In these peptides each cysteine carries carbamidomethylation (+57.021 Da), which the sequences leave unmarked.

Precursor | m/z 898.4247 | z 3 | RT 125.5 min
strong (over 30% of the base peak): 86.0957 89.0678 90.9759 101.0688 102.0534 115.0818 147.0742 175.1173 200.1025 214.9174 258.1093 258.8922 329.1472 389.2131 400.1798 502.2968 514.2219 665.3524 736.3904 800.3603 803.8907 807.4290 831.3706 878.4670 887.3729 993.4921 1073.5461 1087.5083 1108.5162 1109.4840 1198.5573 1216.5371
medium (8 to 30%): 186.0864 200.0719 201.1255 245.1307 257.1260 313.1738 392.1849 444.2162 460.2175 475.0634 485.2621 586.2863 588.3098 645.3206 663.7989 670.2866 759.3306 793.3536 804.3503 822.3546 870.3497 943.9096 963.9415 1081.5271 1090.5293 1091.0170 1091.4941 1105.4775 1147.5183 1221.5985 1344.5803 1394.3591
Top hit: AQEANPFESLQEQIDDAAAYLDVR, high
Modified residues: none; Theoretical neutral mass: 2692.2617 Da; Share of listed intensity explained: 58%; From protein: Glutamate dehydrogenase (gdhA1, I3R4R5); Species: Haloferax mediterranei; Observed mass: 2692.252 Da
Peak identities:
b5+: 514.2219
Imm-L/I: 86.0957
y6+: 736.3904
Imm-E: 102.0534
y3+: 389.2131
b2+: 200.1025
y10+: 1108.5162
b4+: 400.1798
y7+: 807.4290
b8+: 887.3729
Imm-Q: 101.0688
y4+: 502.2968
y5+: 665.3524
b11-NH3+: 1198.5573
y8+: 878.4670
b3+: 329.1472
y14++: 803.8907
y1+: 175.1173
b10+: 1087.5083
y9+: 993.4921
y19++: 1090.5293
AN internal: 186.0864
b12+: 1344.5803
y4-NH3+: 485.2621
b8-NH3+: 870.3497
y11+: 1221.5985
y19-H2O++: 1081.5271
y10-NH3+: 1091.4941

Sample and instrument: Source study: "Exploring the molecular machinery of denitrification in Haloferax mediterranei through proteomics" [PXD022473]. Material from Haloferax mediterranei ATCC 33500 was analysed. Experimental condition: strain: R-4 (ATCC 33500); material: membrane fraction (detergent micelles); genotype: wild type; treatment: anaerobic with 50 mM nitrate (denitrifying); time: 6 days anaerobic incubation; medium: 20% salt water with 0.5% yeast extract; extract: Triton X-100 solubilised membrane proteins; method: reversed-phase peptide LC, positive ESI QTOF, Auto MS/MS. Protease used: trypsin. For these spectra the fragmentation method was CID.